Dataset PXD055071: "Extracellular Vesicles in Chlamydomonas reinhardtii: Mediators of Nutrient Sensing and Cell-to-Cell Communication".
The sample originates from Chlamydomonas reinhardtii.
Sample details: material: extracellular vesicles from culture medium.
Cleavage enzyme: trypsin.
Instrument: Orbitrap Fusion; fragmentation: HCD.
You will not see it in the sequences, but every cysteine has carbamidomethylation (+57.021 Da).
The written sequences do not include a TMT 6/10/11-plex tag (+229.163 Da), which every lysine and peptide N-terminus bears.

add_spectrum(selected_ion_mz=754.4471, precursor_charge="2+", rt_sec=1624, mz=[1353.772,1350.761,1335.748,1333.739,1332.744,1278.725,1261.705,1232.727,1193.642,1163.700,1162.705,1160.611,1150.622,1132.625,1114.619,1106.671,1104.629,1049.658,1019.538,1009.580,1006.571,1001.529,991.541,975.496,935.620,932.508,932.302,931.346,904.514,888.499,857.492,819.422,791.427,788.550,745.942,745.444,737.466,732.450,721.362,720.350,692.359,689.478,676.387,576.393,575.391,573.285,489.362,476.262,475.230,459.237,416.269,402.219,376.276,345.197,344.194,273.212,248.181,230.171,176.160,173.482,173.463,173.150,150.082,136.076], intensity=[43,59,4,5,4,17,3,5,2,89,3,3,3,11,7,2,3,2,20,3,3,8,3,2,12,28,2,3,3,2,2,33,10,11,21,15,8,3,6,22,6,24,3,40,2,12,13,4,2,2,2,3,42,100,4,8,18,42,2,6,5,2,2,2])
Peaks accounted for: y1 +K 376.276; y2 +I 489.362; y3 +S 576.393; y4 +I 689.478; y5 +V 788.550; y6 +F 935.620; y7 +N 1049.658; y8 +G 1106.671; y9 +G 1163.700; b1 +N[+0.9840] 345.197; b2 +G 402.219; b3 +G 459.237; b4 +N 573.285; b5 +F 720.350; b6 +V 819.422; b7 +I 932.508; b8 +S 1019.538; b9 +I 1132.625; b8-H2O 1001.529; b9-H2O 1114.619; a5 692.359; a6 791.427; a7 904.514; a8 991.541; a9 1104.629; precursor-H2O 2+ 745.444; precursor-NH3 2+ 745.942; cleaved tag 230.171
Best candidate: N[+0.9840]GGNFVISIK
Confidence: 0.99
Modifications: deamidation on N1 | Formula: C63[13C]8H116N14[15N]2O19 | Monoisotopic mass: 1506.8812 Da | Error: -1.0 ppm | Backbone bonds with an ion: 9 of 9 | Taxon: Chlamydomonas reinhardtii